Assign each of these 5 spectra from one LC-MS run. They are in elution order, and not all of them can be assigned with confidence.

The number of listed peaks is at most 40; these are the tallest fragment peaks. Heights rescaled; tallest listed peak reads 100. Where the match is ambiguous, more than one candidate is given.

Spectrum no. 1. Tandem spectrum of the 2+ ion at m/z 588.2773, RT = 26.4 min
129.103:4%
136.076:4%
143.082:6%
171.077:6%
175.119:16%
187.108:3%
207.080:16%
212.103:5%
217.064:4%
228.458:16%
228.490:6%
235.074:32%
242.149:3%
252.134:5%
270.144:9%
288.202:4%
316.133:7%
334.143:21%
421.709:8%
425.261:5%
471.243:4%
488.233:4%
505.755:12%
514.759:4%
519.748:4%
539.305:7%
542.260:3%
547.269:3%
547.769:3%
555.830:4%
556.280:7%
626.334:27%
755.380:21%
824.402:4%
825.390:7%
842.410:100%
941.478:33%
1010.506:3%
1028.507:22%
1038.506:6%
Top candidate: M[Oxidation]SPAAAAAGAGER [probable]
Marked peaks: b2-CH4SO = 171.077, y1 = 175.119, a2 = 207.080, b2-H2O = 217.064, b2 = 235.074, y11^2+ = 471.243, y12-H2O^2+ = 505.755, y12^2+ = 514.759, precursor-CH4SO^2+ = 556.280, y9-H2O = 755.380, y11 = 941.478, y12-H2O = 1010.506, y12 = 1028.507

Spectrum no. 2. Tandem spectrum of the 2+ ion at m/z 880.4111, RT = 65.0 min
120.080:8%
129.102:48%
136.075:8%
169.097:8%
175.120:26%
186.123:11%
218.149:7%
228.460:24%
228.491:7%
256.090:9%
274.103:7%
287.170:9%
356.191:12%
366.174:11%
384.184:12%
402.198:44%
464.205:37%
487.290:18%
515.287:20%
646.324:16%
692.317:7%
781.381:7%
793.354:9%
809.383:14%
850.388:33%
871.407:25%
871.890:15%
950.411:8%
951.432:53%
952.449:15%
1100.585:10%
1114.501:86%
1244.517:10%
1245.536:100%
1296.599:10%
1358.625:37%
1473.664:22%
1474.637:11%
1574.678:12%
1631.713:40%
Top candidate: KGTDIMYTGTLDCWR [confident]
Marked peaks: Y immonium = 136.075, b2-NH3 = 169.097, y1 = 175.120, b2 = 186.123, GTD-H2O internal = 256.090, GTD internal = 274.103, b3 = 287.170, b4-H2O = 384.184, b4 = 402.198, y3 = 464.205, b5 = 515.287, b6 = 646.324, y5 = 692.317, y6 = 793.354, b7 = 809.383, y7 = 850.388, precursor-H2O^2+ = 871.407, precursor-NH3^2+ = 871.890, b9-NH3 = 950.411, y8 = 951.432, y9 = 1114.501, y10 = 1245.536, b12 = 1296.599, y11 = 1358.625, y12 = 1473.664, y13 = 1574.678, y14 = 1631.713

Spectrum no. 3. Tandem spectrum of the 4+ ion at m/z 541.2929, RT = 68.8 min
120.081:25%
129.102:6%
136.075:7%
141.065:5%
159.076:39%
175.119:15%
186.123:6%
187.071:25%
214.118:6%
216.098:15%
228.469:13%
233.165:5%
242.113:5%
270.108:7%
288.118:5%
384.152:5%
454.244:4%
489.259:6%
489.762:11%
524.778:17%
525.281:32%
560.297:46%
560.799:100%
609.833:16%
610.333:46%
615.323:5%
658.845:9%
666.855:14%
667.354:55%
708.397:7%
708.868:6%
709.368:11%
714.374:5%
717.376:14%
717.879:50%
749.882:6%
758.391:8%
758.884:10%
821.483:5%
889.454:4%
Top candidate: FIKPIFTDESYLELYRK [possible]
Marked peaks: F immonium = 120.081, y1-H2O = 129.102, Y immonium = 136.075, b3-H2O^2+ = 186.123, a2 = 233.165, y5 = 708.397, y11^2+ = 708.868, y6 = 821.483

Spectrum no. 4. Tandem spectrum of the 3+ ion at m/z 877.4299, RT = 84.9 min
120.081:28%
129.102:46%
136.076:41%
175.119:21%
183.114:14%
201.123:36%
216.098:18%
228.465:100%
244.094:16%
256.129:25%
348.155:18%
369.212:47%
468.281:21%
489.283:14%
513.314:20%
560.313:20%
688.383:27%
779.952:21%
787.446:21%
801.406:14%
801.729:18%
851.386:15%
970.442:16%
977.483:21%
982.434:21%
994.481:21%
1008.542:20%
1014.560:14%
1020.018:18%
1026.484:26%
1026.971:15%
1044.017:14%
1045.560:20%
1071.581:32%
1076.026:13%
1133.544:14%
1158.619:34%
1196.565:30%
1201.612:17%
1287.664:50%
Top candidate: EVPEHITEEELKTLMECVSNTAK [possible]
Marked peaks: y1-H2O = 129.102, a2 = 201.123, y8 = 851.386, y9 = 982.434, y18^2+ = 1020.018, y11 = 1196.565

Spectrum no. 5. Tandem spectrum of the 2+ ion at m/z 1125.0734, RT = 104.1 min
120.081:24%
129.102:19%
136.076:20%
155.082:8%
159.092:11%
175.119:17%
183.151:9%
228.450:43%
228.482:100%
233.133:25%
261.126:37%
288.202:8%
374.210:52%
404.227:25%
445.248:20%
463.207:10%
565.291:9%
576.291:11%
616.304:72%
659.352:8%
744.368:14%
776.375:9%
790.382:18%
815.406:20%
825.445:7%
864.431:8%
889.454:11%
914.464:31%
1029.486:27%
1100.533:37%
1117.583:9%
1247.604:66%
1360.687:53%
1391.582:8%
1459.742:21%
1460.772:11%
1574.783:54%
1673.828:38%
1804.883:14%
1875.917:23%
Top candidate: M[Oxidation]LIAMVDVIFADVAQPDQTR [confident]
Marked peaks: F immonium = 120.081, y1 = 175.119, a2 = 233.133, b2 = 261.126, b3 = 374.210, y3 = 404.227, b4 = 445.248, b5 = 576.291, y5 = 616.304, y6 = 744.368, b7 = 790.382, y7 = 815.406, b8 = 889.454, y8 = 914.464, y9 = 1029.486, y10 = 1100.533, y11 = 1247.604, y12 = 1360.687, y13 = 1459.742, y14 = 1574.783, y15 = 1673.828, y16 = 1804.883, y17 = 1875.917

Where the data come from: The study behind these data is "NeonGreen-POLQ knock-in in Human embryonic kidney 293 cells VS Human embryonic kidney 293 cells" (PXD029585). Species sampled: Homo sapiens. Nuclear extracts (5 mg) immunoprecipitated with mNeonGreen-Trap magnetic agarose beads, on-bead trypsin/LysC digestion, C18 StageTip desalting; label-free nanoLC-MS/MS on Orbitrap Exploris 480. Sample conditions: strain: HEK-293T; material: nuclear extract; extract: mNeonGreen-Trap immunoprecipitation. The digest was prepared with trypsin. Spectra were recorded on Orbitrap Exploris 480 using HCD fragmentation.